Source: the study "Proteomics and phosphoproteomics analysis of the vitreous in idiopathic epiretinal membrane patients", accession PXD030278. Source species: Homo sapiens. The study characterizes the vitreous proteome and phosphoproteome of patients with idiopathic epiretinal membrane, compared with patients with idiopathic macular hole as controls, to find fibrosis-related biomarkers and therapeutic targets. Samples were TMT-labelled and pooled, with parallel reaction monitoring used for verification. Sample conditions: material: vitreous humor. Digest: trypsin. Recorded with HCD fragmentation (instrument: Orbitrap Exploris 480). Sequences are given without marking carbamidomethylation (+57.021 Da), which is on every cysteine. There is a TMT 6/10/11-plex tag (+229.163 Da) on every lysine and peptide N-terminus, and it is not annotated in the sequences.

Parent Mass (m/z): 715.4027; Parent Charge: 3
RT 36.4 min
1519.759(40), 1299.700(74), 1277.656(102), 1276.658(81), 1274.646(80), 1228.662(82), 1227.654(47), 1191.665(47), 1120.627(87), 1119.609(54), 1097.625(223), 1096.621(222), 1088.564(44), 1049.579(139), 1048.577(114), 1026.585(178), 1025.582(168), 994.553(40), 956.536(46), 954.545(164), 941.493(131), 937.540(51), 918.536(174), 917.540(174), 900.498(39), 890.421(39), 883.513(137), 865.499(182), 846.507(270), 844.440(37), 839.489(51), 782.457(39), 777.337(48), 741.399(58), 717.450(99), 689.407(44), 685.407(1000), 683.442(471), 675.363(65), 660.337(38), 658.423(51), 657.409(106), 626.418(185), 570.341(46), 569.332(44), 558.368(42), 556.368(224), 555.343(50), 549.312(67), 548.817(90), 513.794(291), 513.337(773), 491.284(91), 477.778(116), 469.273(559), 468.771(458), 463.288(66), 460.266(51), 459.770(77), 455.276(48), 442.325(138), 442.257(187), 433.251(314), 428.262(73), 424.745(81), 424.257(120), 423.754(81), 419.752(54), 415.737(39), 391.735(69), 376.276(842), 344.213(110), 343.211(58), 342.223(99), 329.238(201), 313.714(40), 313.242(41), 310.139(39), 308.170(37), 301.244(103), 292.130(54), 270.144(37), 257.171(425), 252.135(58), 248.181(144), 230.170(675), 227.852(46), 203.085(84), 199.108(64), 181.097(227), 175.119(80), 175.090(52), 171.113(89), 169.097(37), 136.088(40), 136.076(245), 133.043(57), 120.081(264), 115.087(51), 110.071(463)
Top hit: VINEPTAAAMAYGLHK
Conf.: very high, 99%
Calculated mass: 2143.1865 Da
Intensity explained: 63%
Bonds covered: 15 of 15
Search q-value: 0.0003
Order not fixed by the main ion series: none
Peaks accounted for: {"Imm-H": 110.071, "Imm-Y": 136.076, "int(GL)": 171.113, "int(AM-CO)": 175.090, "int(PT-H2O)": 181.097, "int(PT)": 199.108, "int(AM)": 203.085, "tag ion": 230.170, "int(PTA-H2O)": 252.135, "y2++": 257.171, "int(PTA)": 270.144, "int(AYG)": 292.130, "a1": 301.244, "int(GLH)": 308.170, "y3++": 313.714, "b1": 329.238, "y4++": 342.223, "y1": 376.276, "y5++": 423.754, "b2": 442.325, "y2": 513.337, "b3": 556.368, "y3": 626.418, "a4": 657.409, "y4": 683.442, "b4": 685.407, "b5": 782.457, "y5": 846.507, "b6-H2O": 865.499, "b6": 883.513, "y6-NH3": 900.498, "y6": 917.540, "y6 M+1": 918.536, "b7": 954.545, "b8": 1025.582, "b8 M+1": 1026.585, "y7": 1048.577, "y7 M+1": 1049.579, "b9": 1096.621, "b9 M+1": 1097.625, "y8": 1119.609, "b10": 1227.654}